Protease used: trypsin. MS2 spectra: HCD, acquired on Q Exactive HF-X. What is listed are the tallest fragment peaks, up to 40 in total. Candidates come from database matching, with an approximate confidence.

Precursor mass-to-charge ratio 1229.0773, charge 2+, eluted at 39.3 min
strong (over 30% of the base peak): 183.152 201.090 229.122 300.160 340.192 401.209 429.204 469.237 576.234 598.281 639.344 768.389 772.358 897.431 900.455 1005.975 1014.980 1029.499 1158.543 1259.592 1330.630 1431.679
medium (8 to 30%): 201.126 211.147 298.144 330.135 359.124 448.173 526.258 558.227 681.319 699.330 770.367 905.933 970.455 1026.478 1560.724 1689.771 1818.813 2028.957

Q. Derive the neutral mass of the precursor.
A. The value is 2456.140 Da, the product of (m/z − 1.00728) and 2.

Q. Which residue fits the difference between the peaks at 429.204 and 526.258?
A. The gap amounts to 97.054; the matching residue is proline (P) at residue mass 97.053.

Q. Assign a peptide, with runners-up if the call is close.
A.
1. VEAEPIEEETATEEKPVQNDEA (confidence 99%)

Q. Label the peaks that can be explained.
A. 448.173 y4, 576.234 y5 +Q, 772.358 y7 +PV, 900.455 y8 +K, 1029.499 y9 +E, 1158.543 y10 +E, 1259.592 y11 +T, 1330.630 y12 +A, 1431.679 y13 +T, 1560.724 y14 +E, 1689.771 y15 +E, 1818.813 y16 +E, 2028.957 y18 +PI, 1014.980 y18(2+), 229.122 b2 +VE, 300.160 b3 +A, 429.204 b4 +E, 526.258 b5 +P, 639.344 b6 +I, 768.389 b7 +E, 897.431 b8 +E, 1026.478 b9 +E, 201.090 y2-18, 558.227 y5-18, 1005.975 y18-18(2+), 201.126 a2, 401.209 a4, 183.152 int. PI-28, 211.147 int. PI, 298.144 int. AEP, 330.135 int. EAE, 340.192 int. EPI, 359.124 int. NDE, 469.237 int. EPIE, 598.281 int. PIEEE, 699.330 int. PIEEET

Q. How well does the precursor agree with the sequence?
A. The error is +13.1 ppm, given a calculated m/z of 1229.0612.

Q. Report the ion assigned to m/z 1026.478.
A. The signal at m/z 1026.478 corresponds to b9, namely the first 9 residues (VEAEPIEEE), charge 1+.

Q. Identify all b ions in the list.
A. b2, b3, b4, b5, b6, b7, b8 and b9.

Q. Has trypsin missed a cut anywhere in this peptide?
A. None present.